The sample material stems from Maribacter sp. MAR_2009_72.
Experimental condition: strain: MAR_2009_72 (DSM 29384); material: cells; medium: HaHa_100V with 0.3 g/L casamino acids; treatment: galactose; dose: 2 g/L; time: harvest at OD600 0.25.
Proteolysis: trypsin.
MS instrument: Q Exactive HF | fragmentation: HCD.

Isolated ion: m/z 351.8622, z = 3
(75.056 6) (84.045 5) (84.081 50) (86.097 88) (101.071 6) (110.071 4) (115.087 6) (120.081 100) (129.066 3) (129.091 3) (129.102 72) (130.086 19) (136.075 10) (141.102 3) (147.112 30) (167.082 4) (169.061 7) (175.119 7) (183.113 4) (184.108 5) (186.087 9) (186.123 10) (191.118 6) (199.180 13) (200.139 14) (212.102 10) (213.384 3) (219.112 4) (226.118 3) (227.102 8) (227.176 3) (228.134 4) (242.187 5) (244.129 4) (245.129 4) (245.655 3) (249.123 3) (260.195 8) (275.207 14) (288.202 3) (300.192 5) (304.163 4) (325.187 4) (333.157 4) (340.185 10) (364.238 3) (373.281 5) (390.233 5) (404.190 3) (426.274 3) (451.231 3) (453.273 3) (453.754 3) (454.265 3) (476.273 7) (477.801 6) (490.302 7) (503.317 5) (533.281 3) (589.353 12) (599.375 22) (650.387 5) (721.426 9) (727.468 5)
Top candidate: FGQAFLDKK
Estimated probability: 99%
Mods: none
Molecular formula: C50H76N12O13
Cleavages seen: 7 of 8
Assigned peaks:
| m/z | ion |
|---|---|
| 84.045 | immonium Q-NH3 |
| 84.081 | immonium K-NH3 |
| 86.097 | immonium L/I |
| 101.071 | immonium Q |
| 120.081 | immonium F |
| 129.102 | y1-H2O |
| 130.086 | y1-NH3 |
| 147.112 | y1 |
| 186.087 | internal GQ |
| 191.118 | internal AF-CO |
| 219.112 | internal AF |
| 244.129 | internal DK |
| 275.207 | y2 |
| 333.157 | b3 |
| 390.233 | y3 |
| 404.190 | b4 |
| 453.754 | y8(2+) |
| 503.317 | y4 |
| 650.387 | y5 |
| 721.426 | y6 |